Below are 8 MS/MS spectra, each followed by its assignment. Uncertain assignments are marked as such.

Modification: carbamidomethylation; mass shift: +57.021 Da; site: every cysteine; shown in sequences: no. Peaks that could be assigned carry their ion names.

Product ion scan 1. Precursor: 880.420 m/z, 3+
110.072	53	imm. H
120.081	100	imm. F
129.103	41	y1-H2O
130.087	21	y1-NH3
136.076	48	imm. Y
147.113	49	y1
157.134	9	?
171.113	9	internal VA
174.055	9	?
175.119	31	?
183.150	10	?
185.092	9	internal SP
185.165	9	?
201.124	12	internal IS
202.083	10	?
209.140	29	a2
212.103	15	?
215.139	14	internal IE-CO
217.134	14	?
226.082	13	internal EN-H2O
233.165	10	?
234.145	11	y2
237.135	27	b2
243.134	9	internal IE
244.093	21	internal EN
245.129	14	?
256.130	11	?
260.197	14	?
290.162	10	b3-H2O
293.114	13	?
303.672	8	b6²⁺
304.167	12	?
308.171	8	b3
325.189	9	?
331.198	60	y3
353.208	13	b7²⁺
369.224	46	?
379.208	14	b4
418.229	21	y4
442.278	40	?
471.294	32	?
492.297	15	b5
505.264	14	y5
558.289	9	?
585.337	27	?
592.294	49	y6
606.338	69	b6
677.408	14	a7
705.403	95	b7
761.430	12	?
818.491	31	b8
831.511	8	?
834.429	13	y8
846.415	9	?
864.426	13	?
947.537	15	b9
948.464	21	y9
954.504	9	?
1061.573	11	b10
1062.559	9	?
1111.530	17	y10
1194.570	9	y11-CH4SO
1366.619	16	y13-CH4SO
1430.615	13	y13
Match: HVAALNVIENFGDM[Oxidation]YNEISSSPSK at M+1 (98%)
Molecular formula: C114H176N30O40S | Backbone bonds with an ion: 19 of 23 | Measured neutral mass: 2638.238 Da (M+1 peak)

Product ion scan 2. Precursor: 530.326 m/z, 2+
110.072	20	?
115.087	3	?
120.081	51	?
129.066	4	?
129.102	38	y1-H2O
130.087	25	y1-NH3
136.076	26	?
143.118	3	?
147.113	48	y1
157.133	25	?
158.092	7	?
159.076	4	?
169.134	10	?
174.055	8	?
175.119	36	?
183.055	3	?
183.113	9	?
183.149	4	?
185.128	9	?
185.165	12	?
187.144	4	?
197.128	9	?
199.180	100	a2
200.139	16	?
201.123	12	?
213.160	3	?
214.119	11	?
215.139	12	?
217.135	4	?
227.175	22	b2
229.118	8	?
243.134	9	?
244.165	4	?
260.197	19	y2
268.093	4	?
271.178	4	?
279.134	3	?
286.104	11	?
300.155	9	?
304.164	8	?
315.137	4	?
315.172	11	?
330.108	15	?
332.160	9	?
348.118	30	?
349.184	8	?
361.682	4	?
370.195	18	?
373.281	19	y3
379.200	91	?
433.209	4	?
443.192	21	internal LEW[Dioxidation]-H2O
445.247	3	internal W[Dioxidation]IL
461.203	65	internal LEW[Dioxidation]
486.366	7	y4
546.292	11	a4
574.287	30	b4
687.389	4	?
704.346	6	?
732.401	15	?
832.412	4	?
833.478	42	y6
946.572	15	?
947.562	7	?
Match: LLEW[Dioxidation]ILLK (85%)
Molecular formula: C52H86N10O13 | Backbone bonds with an ion: 5 of 7 | Measured neutral mass: 1058.637 Da

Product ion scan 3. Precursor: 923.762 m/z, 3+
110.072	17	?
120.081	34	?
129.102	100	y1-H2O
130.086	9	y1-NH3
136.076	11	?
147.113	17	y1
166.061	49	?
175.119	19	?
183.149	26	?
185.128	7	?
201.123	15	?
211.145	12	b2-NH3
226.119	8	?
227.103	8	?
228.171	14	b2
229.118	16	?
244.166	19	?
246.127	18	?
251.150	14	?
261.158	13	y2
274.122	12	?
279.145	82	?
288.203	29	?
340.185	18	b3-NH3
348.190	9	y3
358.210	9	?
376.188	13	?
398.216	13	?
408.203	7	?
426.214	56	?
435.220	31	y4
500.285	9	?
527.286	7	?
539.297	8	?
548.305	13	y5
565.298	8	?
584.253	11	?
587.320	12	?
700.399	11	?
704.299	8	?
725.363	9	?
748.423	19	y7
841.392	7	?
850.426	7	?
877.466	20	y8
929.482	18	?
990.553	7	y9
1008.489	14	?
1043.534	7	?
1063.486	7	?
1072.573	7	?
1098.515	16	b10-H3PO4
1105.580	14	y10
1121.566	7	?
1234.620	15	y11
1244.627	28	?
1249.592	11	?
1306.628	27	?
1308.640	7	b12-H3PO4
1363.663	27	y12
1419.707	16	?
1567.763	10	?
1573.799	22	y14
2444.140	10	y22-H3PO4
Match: VKEDS[Phospho]DGKEQPIEEDIESLISSNK (85%)
Molecular formula: C112H186N29O50P | Backbone bonds with an ion: 13 of 23 | Measured neutral mass: 2768.264 Da

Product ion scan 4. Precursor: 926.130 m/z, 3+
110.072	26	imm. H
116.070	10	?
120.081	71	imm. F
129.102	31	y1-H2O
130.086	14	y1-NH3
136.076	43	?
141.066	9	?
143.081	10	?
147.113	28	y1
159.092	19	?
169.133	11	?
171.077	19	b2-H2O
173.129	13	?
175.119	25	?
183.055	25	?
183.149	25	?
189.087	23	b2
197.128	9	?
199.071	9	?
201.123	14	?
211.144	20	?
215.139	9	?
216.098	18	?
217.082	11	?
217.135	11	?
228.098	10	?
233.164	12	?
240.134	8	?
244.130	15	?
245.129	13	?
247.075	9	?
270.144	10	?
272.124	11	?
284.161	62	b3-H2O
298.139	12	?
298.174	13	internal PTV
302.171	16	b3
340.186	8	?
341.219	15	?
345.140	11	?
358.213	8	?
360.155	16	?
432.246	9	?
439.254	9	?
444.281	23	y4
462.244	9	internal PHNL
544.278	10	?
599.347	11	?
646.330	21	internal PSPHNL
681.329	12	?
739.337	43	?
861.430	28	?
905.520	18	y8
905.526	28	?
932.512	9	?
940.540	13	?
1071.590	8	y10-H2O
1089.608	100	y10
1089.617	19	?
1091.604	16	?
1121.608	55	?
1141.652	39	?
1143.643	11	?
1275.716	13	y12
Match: STLMDSLFNTNFESVPSPHNLPTVK at M+1 (90%)
Molecular formula: C123H191N31O40S | Backbone bonds with an ion: 7 of 24 | Measured neutral mass: 2775.368 Da (M+1 peak)

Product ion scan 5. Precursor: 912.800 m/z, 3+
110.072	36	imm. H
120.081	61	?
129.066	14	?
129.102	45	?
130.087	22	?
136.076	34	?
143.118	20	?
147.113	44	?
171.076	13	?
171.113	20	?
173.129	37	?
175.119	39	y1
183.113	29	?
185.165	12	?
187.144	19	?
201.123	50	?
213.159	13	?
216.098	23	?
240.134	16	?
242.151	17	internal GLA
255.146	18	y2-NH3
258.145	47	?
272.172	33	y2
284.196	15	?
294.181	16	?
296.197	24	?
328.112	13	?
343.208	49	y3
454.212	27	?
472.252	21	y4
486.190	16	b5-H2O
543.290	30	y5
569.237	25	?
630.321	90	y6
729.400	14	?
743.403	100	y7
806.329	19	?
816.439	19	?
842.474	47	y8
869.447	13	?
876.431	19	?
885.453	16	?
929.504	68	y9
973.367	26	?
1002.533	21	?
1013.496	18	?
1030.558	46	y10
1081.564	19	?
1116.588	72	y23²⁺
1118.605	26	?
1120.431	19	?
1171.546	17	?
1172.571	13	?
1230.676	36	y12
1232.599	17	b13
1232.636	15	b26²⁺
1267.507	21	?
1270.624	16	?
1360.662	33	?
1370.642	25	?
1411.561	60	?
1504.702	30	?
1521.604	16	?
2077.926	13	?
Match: SSQSNPPHGLAGVSSVLSTSVLSAEAPR at M+1 (85%)
Molecular formula: C115H191N35O42 | Backbone bonds with an ion: 13 of 27 | Measured neutral mass: 2735.378 Da (M+1 peak)

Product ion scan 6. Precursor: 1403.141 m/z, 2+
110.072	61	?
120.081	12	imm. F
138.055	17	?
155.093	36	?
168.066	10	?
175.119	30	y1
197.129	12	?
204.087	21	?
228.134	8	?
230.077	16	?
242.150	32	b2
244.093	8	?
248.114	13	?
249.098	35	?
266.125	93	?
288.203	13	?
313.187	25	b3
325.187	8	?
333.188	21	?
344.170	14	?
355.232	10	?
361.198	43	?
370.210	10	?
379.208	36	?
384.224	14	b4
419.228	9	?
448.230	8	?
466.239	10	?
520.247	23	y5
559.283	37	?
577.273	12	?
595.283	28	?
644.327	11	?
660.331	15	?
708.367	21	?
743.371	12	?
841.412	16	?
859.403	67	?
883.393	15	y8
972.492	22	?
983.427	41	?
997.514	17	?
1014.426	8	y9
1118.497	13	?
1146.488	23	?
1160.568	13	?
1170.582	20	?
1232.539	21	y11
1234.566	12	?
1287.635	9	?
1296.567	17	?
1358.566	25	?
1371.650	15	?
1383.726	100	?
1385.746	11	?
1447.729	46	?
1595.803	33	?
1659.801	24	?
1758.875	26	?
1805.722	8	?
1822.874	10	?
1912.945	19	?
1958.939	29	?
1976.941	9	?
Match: LQAAVQPGSM[Oxidation]DSEAGIFAMTFDNSGSR at M+2 (85%)
Molecular formula: C117H183N33O43S2 | Backbone bonds with an ion: 8 of 26 | Protein match: Pleiotropic regulator 1 (LOC118276156, A0A9R0ECG8) | Organism: Spodoptera frugiperda | Measured neutral mass: 2804.267 Da (M+2 peak)

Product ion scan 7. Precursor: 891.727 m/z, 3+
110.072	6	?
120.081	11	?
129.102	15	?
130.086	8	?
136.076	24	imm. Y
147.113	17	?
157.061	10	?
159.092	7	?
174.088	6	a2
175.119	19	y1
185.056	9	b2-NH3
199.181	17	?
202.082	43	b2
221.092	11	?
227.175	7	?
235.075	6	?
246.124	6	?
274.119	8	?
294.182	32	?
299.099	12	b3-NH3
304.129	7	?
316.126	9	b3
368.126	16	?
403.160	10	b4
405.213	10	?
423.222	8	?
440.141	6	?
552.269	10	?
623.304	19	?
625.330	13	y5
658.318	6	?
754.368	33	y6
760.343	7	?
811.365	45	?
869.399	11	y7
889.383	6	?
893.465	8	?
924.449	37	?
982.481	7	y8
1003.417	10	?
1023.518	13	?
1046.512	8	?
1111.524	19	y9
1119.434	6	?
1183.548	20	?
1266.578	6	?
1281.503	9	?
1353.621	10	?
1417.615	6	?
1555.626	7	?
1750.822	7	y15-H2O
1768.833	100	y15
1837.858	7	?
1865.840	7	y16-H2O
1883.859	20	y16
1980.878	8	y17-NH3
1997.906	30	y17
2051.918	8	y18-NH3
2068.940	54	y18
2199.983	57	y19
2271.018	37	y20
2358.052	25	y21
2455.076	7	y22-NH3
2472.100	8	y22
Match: SNNSAMANN[Deamidated]GTRVEDEIDESLYSR (90%)
Molecular formula: C106H169N33O46S | Backbone bonds with an ion: 14 of 23 | Protein match: E1 ubiquitin-activating enzyme (LOC118269427, A0A2H1X2R9) | Organism: Spodoptera frugiperda | Measured neutral mass: 2672.159 Da

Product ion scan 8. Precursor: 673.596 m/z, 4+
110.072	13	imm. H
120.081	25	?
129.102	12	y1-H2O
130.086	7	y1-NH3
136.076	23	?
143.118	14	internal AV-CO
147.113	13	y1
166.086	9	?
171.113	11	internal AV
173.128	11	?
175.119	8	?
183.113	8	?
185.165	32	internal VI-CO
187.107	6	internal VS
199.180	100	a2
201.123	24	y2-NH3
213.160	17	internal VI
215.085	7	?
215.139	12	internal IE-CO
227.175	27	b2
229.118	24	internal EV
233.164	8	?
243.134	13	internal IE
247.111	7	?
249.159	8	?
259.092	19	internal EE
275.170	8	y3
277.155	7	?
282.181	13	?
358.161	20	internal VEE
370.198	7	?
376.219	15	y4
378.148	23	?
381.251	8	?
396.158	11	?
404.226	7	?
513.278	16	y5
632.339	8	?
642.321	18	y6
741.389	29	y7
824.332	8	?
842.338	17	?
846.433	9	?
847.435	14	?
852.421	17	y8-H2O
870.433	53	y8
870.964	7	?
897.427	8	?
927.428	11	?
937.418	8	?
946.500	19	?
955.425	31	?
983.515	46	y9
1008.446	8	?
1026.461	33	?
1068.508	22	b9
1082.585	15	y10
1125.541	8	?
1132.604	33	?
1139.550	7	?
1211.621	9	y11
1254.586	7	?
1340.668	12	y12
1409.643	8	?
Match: LIEVSHW[Dioxidation]GNIAVEEVIEVEHTGAK (75%)
Measured neutral mass: 2690.355 Da

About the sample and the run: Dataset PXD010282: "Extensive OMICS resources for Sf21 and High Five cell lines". The study's record names Spodoptera frugiperda and Trichoplusia ni. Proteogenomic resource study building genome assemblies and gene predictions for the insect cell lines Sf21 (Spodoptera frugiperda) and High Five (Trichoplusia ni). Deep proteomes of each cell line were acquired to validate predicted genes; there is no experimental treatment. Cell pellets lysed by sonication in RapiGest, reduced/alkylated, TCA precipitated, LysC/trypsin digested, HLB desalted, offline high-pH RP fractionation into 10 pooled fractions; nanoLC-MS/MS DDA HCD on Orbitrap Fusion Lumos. Proteins were cut into peptides with trypsin. Fragments with a clear isotope pattern were recalculated as singly charged ions.